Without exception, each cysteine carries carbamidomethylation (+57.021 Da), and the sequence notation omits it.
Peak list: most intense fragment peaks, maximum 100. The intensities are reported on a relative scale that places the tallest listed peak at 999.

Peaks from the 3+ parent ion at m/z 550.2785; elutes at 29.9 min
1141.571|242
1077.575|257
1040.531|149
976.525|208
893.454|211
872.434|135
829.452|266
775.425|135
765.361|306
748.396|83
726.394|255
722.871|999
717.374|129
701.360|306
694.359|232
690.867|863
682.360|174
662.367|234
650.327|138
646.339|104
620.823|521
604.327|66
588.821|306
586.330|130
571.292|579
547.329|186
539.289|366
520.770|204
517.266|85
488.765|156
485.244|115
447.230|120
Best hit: GFGFVTFKDEKAM[Oxidation]R (prob. 0.99)
Elemental formula: C75H113N19O21S
Monoisotopic mass: 1647.8079 Da
Precursor mass error: +3.5 ppm
Intensity explained: 76%
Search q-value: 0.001
Ion assignments: y7^2 at 447.230; y8-CH4SO^2 at 488.765; y8^2 at 520.770; y9-CH4SO^2 at 539.289; y9^2 at 571.292; y5-CH4SO at 586.330; y10^2 at 620.823; y5 at 650.327; y12-CH4SO^2 at 690.867; y11^2 at 694.359; y6-CH4SO at 701.360; y12^2 at 722.871; y6 at 765.361; y7-CH4SO at 829.452; y7 at 893.454; y8-CH4SO at 976.525; y8 at 1040.531; y9-CH4SO at 1077.575; y9 at 1141.571

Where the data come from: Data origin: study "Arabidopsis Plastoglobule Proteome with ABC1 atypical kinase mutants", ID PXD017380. The sample was obtained from Arabidopsis thaliana. Recorded for this sample: strain: Col-0; time: 2.5 weeks growth; medium: soil, 16 hour photoperiod. The enzyme used for digestion was trypsin. Instrument of acquisition: Q Exactive.